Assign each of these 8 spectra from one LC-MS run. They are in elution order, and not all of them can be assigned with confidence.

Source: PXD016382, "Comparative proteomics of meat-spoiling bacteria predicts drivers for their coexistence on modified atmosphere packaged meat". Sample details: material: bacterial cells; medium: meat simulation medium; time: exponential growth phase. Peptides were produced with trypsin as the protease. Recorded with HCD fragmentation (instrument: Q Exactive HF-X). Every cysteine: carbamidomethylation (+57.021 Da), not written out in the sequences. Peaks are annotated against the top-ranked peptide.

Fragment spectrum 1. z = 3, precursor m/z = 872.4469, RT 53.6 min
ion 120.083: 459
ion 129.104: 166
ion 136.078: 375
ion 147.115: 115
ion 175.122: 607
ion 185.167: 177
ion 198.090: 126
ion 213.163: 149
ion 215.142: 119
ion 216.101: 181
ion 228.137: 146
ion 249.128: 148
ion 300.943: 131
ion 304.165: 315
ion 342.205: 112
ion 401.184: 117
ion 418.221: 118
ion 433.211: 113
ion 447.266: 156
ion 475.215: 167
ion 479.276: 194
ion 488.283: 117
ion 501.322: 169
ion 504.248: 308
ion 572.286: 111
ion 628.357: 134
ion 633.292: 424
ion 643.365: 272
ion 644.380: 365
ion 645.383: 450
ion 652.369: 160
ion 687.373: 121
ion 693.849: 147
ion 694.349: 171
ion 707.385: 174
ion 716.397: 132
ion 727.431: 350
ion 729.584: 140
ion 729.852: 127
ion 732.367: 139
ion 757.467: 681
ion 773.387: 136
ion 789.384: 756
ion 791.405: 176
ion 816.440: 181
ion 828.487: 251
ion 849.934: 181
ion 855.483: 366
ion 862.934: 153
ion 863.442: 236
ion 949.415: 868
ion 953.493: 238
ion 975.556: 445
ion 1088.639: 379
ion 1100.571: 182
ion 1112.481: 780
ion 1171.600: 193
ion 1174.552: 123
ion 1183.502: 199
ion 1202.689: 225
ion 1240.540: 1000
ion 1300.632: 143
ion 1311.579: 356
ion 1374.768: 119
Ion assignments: {"175.122": "y1", "304.165": "y2", "433.211": "y3", "504.248": "y4", "633.292": "y5", "732.367": "y6", "789.384": "y7", "949.415": "y8", "475.215": "y8(2+)", "1112.481": "y9", "1183.502": "y10", "1240.540": "y11", "1311.579": "y12", "418.221": "b3", "628.357": "b5", "727.431": "b6", "828.487": "b7", "975.556": "b8", "488.283": "b8(2+)", "1088.639": "b9", "1202.689": "b10", "652.369": "b11(2+)", "1374.768": "b12", "716.397": "b13(2+)", "479.276": "b8-H2O(2+)", "643.365": "b11-H2O(2+)", "707.385": "b13-H2O(2+)", "185.167": "int IV-CO", "198.090": "int NT-H2O", "213.163": "int IV", "216.101": "int NT", "228.137": "int IN", "249.128": "int TF", "120.083": "imm F", "136.078": "imm Y"}
Proposed peptide: FNRPIVTFINTAGAYCGVEAEER with an M+1 precursor
Assignment confidence: secure, 99%
Not ruled out: none
Modifications: only the fixed ones | Share of listed intensity explained: 66% | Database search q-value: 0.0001 | Taxon: Carnobacterium maltaromaticum | Residues the ladder does not order: F1-R3, P4-I5

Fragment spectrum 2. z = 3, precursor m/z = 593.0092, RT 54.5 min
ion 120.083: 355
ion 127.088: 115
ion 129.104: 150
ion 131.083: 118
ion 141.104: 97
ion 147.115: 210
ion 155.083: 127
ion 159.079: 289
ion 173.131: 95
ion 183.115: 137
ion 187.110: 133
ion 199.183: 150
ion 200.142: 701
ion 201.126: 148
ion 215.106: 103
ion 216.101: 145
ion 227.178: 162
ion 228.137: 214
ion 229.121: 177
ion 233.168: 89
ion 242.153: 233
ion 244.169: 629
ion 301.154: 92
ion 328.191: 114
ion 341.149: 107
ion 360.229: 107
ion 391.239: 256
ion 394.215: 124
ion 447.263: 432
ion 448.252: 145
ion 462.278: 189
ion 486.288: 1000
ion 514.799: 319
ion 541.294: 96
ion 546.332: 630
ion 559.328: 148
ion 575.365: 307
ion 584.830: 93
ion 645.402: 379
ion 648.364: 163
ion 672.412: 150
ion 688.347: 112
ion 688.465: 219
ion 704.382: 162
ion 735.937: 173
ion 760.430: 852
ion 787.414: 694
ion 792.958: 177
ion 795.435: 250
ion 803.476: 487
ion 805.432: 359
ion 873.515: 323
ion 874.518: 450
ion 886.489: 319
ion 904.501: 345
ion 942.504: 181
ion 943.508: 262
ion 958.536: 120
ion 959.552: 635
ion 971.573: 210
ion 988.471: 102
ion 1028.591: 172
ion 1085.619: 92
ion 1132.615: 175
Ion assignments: {"147.115": "y1", "360.229": "y3", "447.263": "y4", "546.332": "y5", "645.402": "y6", "760.430": "y7", "873.515": "y8", "704.382": "b7", "805.432": "b8", "904.501": "b9", "1132.615": "b11", "129.104": "y1-H2O", "787.414": "b8-H2O", "394.215": "b8-H2O(2+)", "886.489": "b9-H2O", "301.154": "int VSN", "328.191": "int VLD"}
Proposed peptide: VVTHD[Dehydrated]GITVLDVVSNVK
Assignment confidence: uncertain, 45%
Not ruled out: VVT[Dehydrated]HDGITVLDVVSNVK (outside chance, 35%); another sequence or form (outside chance, 20%)

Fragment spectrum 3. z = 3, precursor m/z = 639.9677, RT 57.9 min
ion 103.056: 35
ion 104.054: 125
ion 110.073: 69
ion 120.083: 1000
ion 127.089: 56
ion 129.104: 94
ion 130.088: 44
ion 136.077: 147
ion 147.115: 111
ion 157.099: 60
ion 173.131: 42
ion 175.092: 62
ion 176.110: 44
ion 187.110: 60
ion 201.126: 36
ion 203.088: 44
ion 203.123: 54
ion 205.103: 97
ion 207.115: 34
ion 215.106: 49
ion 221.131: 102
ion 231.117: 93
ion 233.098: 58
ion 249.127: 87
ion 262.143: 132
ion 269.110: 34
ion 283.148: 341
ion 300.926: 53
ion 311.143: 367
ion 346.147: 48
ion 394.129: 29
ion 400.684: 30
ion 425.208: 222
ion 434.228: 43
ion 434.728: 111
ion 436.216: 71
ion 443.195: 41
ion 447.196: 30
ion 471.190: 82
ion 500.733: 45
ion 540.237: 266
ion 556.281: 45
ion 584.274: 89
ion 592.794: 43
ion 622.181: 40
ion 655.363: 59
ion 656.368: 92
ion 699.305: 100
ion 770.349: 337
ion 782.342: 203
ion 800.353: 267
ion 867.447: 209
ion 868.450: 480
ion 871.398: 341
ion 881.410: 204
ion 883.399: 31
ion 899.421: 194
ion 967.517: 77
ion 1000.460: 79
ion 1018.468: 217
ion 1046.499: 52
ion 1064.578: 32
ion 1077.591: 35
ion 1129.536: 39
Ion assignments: {"147.115": "y1", "262.143": "y2", "425.208": "y3", "540.237": "y4", "770.349": "y6", "871.398": "y7", "1018.468": "y8", "203.088": "b2", "471.190": "b4", "584.274": "b5", "699.305": "b6", "800.353": "b7", "400.684": "b7(2+)", "899.421": "b8", "1046.499": "b9", "129.104": "y1-H2O", "130.088": "y1-NH3", "1000.460": "y8-H2O", "500.733": "y8-H2O(2+)", "782.342": "b7-H2O", "881.410": "b8-H2O", "1129.536": "b10-H2O", "175.092": "a2", "443.195": "a4", "556.281": "a5", "173.131": "int TV-CO", "187.110": "int VD-CO", "201.126": "int TV", "203.123": "int MV-CO", "205.103": "int TM-CO", "215.106": "int VD", "221.131": "int FT-CO", "231.117": "int MV", "233.098": "int TM", "249.127": "int FT", "269.110": "int MH", "346.147": "int MVD", "394.129": "int DYD", "447.196": "int TMVD", "104.054": "imm M", "110.073": "imm H", "120.083": "imm F", "136.077": "imm Y"}
Proposed peptide: AMMHLDTVFTMVDYDK with an M+1 precursor
Assignment confidence: secure, 99%
Not ruled out: none
Modifications: none | Share of listed intensity explained: 70% | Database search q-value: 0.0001 | Taxon: Carnobacterium maltaromaticum | Residues the ladder does not order: A1-M2, M3-H4, M11-V12

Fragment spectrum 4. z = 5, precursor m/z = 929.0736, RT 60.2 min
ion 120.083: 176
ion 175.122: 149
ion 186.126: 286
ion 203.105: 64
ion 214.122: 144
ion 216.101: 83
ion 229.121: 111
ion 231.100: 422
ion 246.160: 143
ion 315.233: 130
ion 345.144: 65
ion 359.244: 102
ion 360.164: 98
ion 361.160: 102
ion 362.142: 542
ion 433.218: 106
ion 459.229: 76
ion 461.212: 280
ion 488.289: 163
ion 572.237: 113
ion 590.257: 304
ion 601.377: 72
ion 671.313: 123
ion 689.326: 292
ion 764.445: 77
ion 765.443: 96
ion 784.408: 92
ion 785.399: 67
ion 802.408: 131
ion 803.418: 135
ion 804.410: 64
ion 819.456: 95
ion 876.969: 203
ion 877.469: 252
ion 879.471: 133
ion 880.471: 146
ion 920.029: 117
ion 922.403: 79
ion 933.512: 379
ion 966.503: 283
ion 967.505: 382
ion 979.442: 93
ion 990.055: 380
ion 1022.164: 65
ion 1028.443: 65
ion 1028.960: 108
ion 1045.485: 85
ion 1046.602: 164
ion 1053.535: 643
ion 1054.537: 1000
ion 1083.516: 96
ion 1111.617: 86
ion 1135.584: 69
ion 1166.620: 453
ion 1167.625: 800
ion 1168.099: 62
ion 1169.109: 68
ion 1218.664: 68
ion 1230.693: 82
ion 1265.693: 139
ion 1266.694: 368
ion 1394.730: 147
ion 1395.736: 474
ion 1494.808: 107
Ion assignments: {"175.122": "y1", "1230.693": "y10", "819.456": "y14(2+)", "876.969": "y15(2+)", "933.512": "y16(2+)", "990.055": "y17(2+)", "1046.602": "y18(2+)", "1218.664": "y21(2+)", "214.122": "b2", "361.160": "b3", "186.126": "a2", "120.083": "imm F", "877.469": "y15(2+) isotope"}
Proposed peptide: NVM[Oxidation]DGYFDNSGYHLNVNVFTNELLLDAQAHPEKYPNLTIR with an M+3 precursor
Assignment confidence: uncertain, 55%
Not ruled out: NVM[Oxidation]DGYFDN[Deamidated]SGYHLNVNVFTNELLLDAQAHPEKYPNLTIR with an M+2 precursor (outside chance, 15%); NVM[Oxidation]DGYFDNSGYHLN[Deamidated]VNVFTNELLLDAQAHPEKYPNLTIR with an M+2 precursor (outside chance, 10%); NVM[Oxidation]DGYFDNSGYHLNVN[Deamidated]VFTNELLLDAQAHPEKYPNLTIR with an M+2 precursor (outside chance, 5%)

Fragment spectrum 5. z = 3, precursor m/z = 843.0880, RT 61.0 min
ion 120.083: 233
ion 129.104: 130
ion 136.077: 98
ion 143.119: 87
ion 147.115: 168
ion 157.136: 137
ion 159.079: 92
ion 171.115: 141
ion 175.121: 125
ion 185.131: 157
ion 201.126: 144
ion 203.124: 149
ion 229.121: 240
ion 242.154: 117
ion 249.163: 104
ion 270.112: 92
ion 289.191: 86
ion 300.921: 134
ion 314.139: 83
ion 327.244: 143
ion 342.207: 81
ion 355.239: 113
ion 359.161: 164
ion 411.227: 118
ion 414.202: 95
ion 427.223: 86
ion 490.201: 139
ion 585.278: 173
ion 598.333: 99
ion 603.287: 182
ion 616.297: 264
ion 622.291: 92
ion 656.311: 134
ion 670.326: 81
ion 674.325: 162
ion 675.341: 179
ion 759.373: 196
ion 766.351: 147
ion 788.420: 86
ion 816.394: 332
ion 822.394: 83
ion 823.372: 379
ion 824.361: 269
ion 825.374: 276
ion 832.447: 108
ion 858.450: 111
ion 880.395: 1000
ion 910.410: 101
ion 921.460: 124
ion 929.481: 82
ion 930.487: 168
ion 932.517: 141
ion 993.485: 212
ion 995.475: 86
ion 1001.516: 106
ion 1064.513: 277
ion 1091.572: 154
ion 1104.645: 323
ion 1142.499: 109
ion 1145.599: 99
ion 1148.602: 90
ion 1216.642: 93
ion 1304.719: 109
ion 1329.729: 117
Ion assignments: {"147.115": "y1", "289.191": "y3", "622.291": "y6", "766.351": "y8", "823.372": "y9", "880.395": "y10", "993.485": "y11", "1064.513": "y12", "159.079": "b2", "359.161": "b4", "490.201": "b5", "603.287": "b6", "674.325": "b7", "129.104": "y1-H2O", "201.126": "y2-NH3", "759.373": "y9-CH4SO", "816.394": "y10-CH4SO", "929.481": "y11-CH4SO", "270.112": "b3-H2O", "585.278": "b6-H2O", "656.311": "b7-H2O", "242.154": "int ALG", "314.139": "int PDT", "427.223": "int PDTI", "120.083": "imm F", "930.487": "y11-CH4SO isotope"}
Proposed peptide: GTEAMLAFNPDTIVALGGGSAM[Oxidation]DAAK with an M+3 precursor
Assignment confidence: probable, 95%
Not ruled out: none
Modifications: oxidation on M22 | Share of listed intensity explained: 50% | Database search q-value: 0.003 | Taxon: Carnobacterium maltaromaticum | Residues the ladder does not order: G1-T2, E3-A4, F8-V14, G19-S20, A21-D23

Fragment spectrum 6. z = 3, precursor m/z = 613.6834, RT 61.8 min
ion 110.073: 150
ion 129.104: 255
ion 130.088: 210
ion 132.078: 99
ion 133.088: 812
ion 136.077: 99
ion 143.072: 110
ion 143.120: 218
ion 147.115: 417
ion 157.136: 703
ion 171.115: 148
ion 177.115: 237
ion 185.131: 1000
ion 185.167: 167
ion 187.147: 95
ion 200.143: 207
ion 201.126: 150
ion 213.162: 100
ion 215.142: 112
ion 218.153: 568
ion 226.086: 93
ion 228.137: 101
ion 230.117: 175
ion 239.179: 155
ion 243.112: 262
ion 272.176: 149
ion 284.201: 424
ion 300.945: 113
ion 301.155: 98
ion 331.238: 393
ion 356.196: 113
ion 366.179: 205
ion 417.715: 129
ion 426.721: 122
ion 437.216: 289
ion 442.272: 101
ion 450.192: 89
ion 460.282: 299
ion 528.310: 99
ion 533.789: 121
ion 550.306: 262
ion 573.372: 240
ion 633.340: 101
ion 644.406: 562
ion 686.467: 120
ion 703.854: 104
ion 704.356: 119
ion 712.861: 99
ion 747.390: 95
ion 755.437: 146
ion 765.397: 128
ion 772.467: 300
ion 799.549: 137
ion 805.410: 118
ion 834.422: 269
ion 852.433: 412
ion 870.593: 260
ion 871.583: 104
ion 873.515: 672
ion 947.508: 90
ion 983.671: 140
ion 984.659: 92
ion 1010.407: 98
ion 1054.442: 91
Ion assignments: {"147.115": "y1", "218.153": "y2", "331.238": "y3", "460.282": "y4", "573.372": "y5", "644.406": "y6", "772.467": "y7", "873.515": "y8", "366.179": "b3", "437.216": "b4", "550.306": "b5", "765.397": "b7", "852.433": "b8", "426.721": "b8(2+)", "533.789": "b10(2+)", "633.340": "b12(2+)", "129.104": "y1-H2O", "130.088": "y1-NH3", "200.143": "y2-H2O", "442.272": "y4-H2O", "755.437": "y7-NH3", "528.310": "y10-H2O(2+)", "747.390": "b7-H2O", "834.422": "b8-H2O", "417.715": "b8-H2O(2+)", "947.508": "b9-H2O", "201.126": "a2", "157.136": "int AI-CO", "185.131": "int AI", "187.147": "int IT-CO", "215.142": "int IT", "230.117": "int TQ", "301.155": "int TQA", "110.073": "imm H"}
Proposed peptide: DIHAITNSLTQAIELAK with an M+1 precursor
Assignment confidence: secure, 99%
Not ruled out: none
Modifications: none | Share of listed intensity explained: 65% | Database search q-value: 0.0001 | Taxon: Carnobacterium maltaromaticum | Residues the ladder does not order: D1-H3, T6-N7

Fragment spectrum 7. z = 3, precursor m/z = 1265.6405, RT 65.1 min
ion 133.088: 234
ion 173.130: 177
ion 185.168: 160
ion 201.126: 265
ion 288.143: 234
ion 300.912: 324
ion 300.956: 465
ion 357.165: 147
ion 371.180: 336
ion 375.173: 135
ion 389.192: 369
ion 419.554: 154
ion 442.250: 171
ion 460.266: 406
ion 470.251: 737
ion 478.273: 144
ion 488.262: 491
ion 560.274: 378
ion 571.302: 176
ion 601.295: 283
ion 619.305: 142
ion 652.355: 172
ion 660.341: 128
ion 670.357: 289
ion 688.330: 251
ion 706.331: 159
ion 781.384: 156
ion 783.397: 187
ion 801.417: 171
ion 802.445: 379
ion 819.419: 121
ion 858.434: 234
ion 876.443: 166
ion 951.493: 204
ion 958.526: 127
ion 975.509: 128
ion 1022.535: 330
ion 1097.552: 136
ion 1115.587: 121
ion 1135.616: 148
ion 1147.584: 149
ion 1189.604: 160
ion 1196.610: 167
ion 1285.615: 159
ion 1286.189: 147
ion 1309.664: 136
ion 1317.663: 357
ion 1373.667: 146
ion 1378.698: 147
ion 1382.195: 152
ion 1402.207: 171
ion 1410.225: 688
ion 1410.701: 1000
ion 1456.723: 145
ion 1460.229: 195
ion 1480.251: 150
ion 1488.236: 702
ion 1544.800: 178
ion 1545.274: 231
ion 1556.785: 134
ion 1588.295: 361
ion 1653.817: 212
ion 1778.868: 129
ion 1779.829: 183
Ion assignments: {"781.384": "y6", "951.493": "y8", "1022.535": "y9", "1135.616": "y10", "1778.868": "y17", "1317.663": "y26(2+)", "1410.225": "y28(2+)", "1488.236": "y30(2+)", "1544.800": "y31(2+)", "1588.295": "y32(2+)", "1653.817": "y33(2+)", "201.126": "b2", "389.192": "b4", "488.262": "b5", "619.305": "b6", "706.331": "b7", "819.419": "b8", "876.443": "b9", "975.509": "b10", "958.526": "y9-CH4SO", "1189.604": "y11-NH3", "371.180": "b4-H2O", "470.251": "b5-H2O", "601.295": "b6-H2O", "688.330": "b7-H2O", "801.417": "b8-H2O", "858.434": "b9-H2O", "173.130": "a2", "460.266": "a5", "288.143": "int MGV", "375.173": "int GVMS"}
Proposed peptide: SIMGVMSLGVGQGADVVITAEGADEAEAIAGIEETM[Oxidation]KK with an M+1 precursor
Assignment confidence: probable, 90%
Not ruled out: none
Modifications: oxidation on M36 | Share of listed intensity explained: 54% | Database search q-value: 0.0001 | Taxon: Carnobacterium maltaromaticum | Residues the ladder does not order: S1-I2, M3-G4, G11-Q12, G13-E21, G22-A28, G31-I32, E33-K38

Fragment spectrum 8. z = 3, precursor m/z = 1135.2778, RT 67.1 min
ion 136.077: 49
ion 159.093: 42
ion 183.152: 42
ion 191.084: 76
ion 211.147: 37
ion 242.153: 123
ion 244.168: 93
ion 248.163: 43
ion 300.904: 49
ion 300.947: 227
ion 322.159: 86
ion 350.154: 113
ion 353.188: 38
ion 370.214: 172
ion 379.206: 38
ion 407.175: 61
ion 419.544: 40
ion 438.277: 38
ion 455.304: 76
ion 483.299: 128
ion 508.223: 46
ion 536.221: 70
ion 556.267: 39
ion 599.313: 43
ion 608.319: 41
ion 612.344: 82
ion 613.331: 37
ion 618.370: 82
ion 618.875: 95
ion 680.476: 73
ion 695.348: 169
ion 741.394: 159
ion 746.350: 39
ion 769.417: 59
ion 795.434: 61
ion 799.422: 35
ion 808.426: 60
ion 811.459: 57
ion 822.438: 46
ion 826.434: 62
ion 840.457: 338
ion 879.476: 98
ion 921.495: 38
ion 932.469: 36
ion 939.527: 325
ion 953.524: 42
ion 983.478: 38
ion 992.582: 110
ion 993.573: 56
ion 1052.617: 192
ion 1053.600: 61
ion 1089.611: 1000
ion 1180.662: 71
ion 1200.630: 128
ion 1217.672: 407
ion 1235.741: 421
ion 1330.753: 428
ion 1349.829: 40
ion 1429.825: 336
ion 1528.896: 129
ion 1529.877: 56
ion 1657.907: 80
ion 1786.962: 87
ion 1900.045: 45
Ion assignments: {"244.168": "y2", "680.476": "y6", "1235.741": "y11", "618.370": "y11(2+)", "350.154": "b2", "407.175": "b3", "536.221": "b4", "746.350": "b6", "939.527": "y18-NH3(2+)", "322.159": "a2", "508.223": "a4", "556.267": "int PESEL", "136.077": "imm Y", "159.093": "imm W", "618.875": "y11(2+) isotope"}
Proposed peptide: YWGEPIPVIHWEDGTTTALPESELPLLLPK with an M+2 precursor
Assignment confidence: probable, 90%
Not ruled out: none
Modifications: none | Share of listed intensity explained: 22% | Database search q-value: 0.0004 | Taxon: Carnobacterium maltaromaticum | Residues the ladder does not order: Y1-W2, P5-I6, P7-L19, P20-L24, P25-L28, P29-K30